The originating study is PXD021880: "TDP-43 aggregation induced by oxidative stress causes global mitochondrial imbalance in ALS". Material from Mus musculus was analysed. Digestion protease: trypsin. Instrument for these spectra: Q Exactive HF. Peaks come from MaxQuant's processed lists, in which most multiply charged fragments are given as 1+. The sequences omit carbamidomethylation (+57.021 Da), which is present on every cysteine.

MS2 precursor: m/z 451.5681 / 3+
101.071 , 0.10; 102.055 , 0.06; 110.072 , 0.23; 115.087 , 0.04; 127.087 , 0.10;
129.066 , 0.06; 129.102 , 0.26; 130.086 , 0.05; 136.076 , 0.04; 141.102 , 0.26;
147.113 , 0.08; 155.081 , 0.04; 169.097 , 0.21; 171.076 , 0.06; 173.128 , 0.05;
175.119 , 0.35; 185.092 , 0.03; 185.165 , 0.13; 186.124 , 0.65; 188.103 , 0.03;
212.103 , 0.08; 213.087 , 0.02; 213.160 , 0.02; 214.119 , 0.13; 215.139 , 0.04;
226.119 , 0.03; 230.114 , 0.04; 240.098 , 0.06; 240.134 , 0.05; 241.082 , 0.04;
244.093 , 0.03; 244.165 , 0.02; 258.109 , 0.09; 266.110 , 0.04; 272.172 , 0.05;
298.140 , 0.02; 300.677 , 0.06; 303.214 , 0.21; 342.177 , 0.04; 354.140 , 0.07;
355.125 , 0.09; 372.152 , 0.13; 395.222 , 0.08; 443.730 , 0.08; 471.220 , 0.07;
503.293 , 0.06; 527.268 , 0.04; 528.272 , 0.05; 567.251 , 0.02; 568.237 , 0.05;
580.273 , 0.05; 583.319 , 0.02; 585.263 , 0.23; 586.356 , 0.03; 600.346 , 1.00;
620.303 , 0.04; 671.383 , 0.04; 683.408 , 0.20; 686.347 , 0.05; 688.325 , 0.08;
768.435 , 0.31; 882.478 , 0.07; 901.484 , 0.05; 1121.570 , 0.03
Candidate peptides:
1. NVQENPAPAEKR | 99%
Modifications: none
Mass error: -1.4 ppm
Share of listed intensity explained: 67%
Cleavages seen: 9 of 11
Residues whose order the peaks leave open: N1-V2, A9-E10
Ions assigned:
101.071	imm Q
102.055	imm E
141.102	int. PA-CO
169.097	int. PA
175.119	y1
186.124	a2
212.103	int. NP
214.119	b2
230.114	int. QE-CO
240.098	int. QE-H2O
240.134	int. APA
244.093	int. EN
258.109	int. QE
298.140	int. PAE
300.677	y5²⁺
303.214	y2
342.177	b3
354.140	int. QEN-H2O
372.152	int. QEN
471.220	b4
503.293	y4
567.251	b5-H2O
568.237	b5-NH3
583.319	y5-NH3
585.263	b5
600.346	y5
671.383	y6
768.435	y7
882.478	y8
1121.570	y10-H2O